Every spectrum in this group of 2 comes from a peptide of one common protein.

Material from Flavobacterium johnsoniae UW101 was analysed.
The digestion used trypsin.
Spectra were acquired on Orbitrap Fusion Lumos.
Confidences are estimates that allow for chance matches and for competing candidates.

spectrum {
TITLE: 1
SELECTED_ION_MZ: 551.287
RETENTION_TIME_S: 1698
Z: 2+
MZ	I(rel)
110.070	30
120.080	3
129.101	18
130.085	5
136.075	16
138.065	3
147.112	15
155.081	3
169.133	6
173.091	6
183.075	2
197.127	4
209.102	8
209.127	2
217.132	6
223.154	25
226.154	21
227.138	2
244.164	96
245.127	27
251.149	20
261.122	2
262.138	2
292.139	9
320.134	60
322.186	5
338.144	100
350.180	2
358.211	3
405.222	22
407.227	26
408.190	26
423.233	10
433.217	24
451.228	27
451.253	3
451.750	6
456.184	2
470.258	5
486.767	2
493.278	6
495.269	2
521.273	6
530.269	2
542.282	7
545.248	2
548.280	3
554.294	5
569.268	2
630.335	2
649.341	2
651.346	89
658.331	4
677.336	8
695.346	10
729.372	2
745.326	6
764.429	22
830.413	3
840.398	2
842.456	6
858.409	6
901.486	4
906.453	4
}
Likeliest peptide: EAHIPFYPK - near certain, 99%
Explained peaks: b3 338.14, y2 244.16, y5 651.35, b3-H2O 320.13, imm H 110.07, b4 451.23, int(PF) 245.13, y3 407.23, int(PFY) 408.19, int(HI-CO) 223.15, b4-H2O 433.22, y6 764.43, y2-H2O 226.15, int(HI) 251.15, y1-H2O 129.10, imm Y 136.08, y1 147.11, a4 423.23, b6 695.35, b6-H2O 677.34, int(AH) 209.10, p-H2O++ 542.28, int(PF-CO) 217.13, a2 173.09, b7 858.41, int(IPFY) 521.27, int(AHI) 322.19, y1-NH3 130.09, y4 554.29, y7 901.49, imm F 120.08, a7 830.41, int(IPF) 358.21, b5 548.28, y8++ 486.77, b2-H2O 183.08, b7-H2O 840.40, y2-NH3 227.14, int(YP) 261.12, int(HIPF) 495.27, b5-H2O 530.27

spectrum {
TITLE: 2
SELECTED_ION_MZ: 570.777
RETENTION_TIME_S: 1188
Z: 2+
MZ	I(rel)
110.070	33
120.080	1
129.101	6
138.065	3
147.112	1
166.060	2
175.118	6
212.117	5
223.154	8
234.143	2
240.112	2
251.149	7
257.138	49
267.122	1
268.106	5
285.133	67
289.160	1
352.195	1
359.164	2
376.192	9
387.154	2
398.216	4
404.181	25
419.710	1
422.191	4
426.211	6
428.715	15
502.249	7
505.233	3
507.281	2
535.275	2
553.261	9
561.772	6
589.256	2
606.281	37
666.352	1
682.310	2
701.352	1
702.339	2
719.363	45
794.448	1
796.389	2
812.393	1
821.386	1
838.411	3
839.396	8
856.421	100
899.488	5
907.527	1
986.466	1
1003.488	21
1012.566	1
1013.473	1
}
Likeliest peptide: HFHITESNR - near certain, 99%
Explained peaks: y7 856.42, b2 285.13, a2 257.14, y6 719.36, y5 606.28, imm H 110.07, b3-H2O 404.18, y8 1003.49, y7++ 428.72, y3 376.19, y7-NH3 839.40, int(HI-CO) 223.15, y8++ 502.25, int(HI) 251.15, p-H2O++ 561.77, y1 175.12, b3 422.19, int(FHI) 398.22, y4 505.23, y7-H2O 838.41, y3-NH3 359.16, b4 535.28, y5-NH3 589.26, y6-NH3 702.34, a4 507.28, y6-H2O 701.35, y8-NH3 986.47, imm F 120.08, y7-H2O++ 419.71, y2 289.16, int(HIT) 352.20, b2-H2O 267.12

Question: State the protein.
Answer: Xylose isomerase domain protein TIM barrel (Fjoh_4045, A5FCK9).

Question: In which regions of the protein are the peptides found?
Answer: EAHIPFYPK (72-80), HFHITESNR (203-211).

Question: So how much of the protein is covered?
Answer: 18 of 283 residues; coverage 6%.